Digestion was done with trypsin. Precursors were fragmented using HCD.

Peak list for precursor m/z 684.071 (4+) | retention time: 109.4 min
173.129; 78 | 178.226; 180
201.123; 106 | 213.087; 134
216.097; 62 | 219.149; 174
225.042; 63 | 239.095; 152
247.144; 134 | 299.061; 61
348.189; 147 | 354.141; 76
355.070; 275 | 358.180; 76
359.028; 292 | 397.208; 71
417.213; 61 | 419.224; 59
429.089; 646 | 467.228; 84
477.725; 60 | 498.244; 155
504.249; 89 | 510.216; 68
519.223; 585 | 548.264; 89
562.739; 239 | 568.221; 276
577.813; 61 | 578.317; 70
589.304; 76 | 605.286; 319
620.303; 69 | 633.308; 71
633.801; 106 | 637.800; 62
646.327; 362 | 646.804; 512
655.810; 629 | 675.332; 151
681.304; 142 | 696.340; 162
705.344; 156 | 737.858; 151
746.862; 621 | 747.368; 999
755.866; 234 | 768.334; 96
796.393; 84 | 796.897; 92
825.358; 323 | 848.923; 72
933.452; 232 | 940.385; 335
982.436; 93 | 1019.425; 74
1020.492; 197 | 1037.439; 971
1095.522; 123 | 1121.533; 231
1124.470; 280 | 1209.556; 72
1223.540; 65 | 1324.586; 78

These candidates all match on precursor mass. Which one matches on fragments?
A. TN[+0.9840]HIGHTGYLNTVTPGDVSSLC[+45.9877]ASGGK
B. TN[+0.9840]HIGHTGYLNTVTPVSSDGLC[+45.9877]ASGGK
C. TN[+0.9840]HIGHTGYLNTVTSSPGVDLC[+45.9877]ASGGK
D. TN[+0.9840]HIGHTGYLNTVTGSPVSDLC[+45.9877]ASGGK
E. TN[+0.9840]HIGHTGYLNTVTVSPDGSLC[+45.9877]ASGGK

(E)

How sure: 0.90
Ions assigned: 747.368 -> b14-H2O++ M+1 | 1037.439 -> y11 | 655.810 -> b12++ | 746.862 -> b14-H2O++ | 519.223 -> y11++ | 646.804 -> b12-H2O++ | 940.385 -> y10 | 825.358 -> y9 | 605.286 -> b11++ | 1124.470 -> y12 | 568.221 -> y6 | 562.739 -> y12++ | 755.866 -> b14++ | 696.340 -> b13-H2O++ | 705.344 -> b13++ | 348.189 -> y4 | 681.304 -> y7 | 213.087 -> int(PD) | 1095.522 -> b10 | 201.123 -> int(TV) | 768.334 -> y8 | 982.436 -> b9 | 796.897 -> b15-H2O++ M+1 | 504.249 -> b14+++ | 548.264 -> b10++ | 796.393 -> b15-H2O++ | 467.228 -> b4 | 1324.586 -> y14 | 173.129 -> int(TV-CO) | 354.141 -> b3 | 1019.425 -> y11-H2O | 1209.556 -> b11 | 848.923 -> b16++ | 510.216 -> y11-H2O++ | 1223.540 -> y13 | 216.097 -> int(NT) | 419.224 -> y5